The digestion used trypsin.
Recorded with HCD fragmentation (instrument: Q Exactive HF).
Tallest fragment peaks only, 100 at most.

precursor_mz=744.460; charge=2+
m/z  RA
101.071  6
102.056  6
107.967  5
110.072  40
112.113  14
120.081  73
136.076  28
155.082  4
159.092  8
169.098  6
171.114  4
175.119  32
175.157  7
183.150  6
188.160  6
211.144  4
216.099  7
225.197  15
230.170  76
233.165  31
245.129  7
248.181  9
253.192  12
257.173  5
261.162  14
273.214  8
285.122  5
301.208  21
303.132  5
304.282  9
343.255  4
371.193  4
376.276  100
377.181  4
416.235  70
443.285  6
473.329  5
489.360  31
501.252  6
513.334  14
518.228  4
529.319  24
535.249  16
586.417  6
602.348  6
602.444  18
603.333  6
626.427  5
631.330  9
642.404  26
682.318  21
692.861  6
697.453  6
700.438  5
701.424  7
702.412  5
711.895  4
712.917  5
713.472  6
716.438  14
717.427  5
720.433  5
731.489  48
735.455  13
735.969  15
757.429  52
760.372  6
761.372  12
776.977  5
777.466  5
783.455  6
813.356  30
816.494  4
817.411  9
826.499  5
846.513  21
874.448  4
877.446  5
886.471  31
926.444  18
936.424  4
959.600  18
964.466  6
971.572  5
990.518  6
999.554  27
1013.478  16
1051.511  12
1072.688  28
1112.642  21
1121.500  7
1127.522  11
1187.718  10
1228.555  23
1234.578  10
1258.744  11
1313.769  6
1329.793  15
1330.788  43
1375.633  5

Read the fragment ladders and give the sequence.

Precursor m/z 744.460 at 2+ works out to 1486.905 Da neutral mass.

y series (read from the C-terminus; start 19.018, water plus a proton):
y1 376.276: +357.258 = K(+229.16)
y2 489.360: +113.084 = L/I
y3 602.444: +113.084 = L/I
y4 731.489: +129.045 = E
y5 846.513: +115.024 = D
y6 959.600: +113.087 = L/I
y7 1072.688: +113.088 = L/I
y8 1187.718: +115.030 = D
Step from the last y ion to MH+: 300.19 = A with the terminal +229.16

b series, read from the N-terminus, starting from a proton (1.007):
b1 301.208: +300.201 = A with the terminal +229.16
b2 416.235: +115.027 = D
b3 529.319: +113.084 = L/I
b4 642.404: +113.085 = L/I
b5 757.429: +115.025 = D
b6 886.471: +129.042 = E
b7 999.554: +113.083 = L/I
b8 1112.642: +113.088 = L/I
Last b -> MH+ - H2O (whole peptide): 357.26 = K(+229.16)

The match is the peptide (+229.16)-ADLLDELIK(+229.16). Its calculated mass is 1486.901 Da. Caveat: nothing in these steps tells L from I.

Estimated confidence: almost certain, 99%
Peaks accounted for: 376.276 is y1, 230.170 is cleaved tag, 416.235 is b2, 757.429 is b5, 731.489 is y4, 886.471 is b6, 489.360 is y2, 1072.688 is y7, 999.554 is b7, 642.404 is b4, 529.319 is b3, 846.513 is y5, 301.208 is b1, 1112.642 is b8, 602.444 is y3, 959.600 is y6, 735.455 is prec-18^2, 1187.718 is y8, 273.214 is a1, 102.056 is Imm-E, 713.472 is y4-18